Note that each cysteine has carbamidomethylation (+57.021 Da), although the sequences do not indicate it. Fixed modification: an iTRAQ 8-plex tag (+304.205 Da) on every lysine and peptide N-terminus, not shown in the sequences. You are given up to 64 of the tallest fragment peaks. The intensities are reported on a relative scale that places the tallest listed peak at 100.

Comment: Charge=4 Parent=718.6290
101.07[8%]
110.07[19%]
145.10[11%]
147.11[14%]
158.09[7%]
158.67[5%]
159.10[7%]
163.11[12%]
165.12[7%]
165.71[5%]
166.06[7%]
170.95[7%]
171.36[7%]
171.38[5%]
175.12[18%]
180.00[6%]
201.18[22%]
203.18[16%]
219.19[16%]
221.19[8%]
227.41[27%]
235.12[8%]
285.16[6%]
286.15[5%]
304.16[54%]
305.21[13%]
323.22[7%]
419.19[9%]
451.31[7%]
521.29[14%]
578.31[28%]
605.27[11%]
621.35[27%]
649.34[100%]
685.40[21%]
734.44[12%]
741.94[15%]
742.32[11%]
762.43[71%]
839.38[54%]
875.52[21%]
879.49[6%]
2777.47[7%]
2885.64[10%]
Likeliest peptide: TDGALLVNAM[Oxidation]FFKPHWDER
Certainty: 99%
Mods: oxidation on M10 | Formula: C117[13C]14H199N33[15N]2O35S | Theoretical neutral mass: 2870.4999 Da | Precursor error: -4.5 ppm | Explained intensity: 65% | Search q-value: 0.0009 | Measured neutral mass: 2870.487 Da
Peak annotations: y1 at 175.12 | y2 at 304.16 | y3 at 419.19 | y4 at 605.27 | y5 at 742.32 | y6 at 839.38 | b2 at 521.29 | b3 at 578.31 | b4 at 649.34 | b5 at 762.43 | b6 at 875.52 | y1-NH3 at 158.09 | y2-H2O at 286.15 | a4 at 621.35 | a5 at 734.44 | internal PH at 235.12 | internal VNA at 285.16 | H immonium at 110.07 | tag ion at 305.21

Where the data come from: Derived from Capra hircus. Sample details: strain: Anhui white goat; material: ovary; itraq mix: prepubertal and pubertal ovaries. Cleavage enzyme: trypsin. Instrument: Q Exactive HF.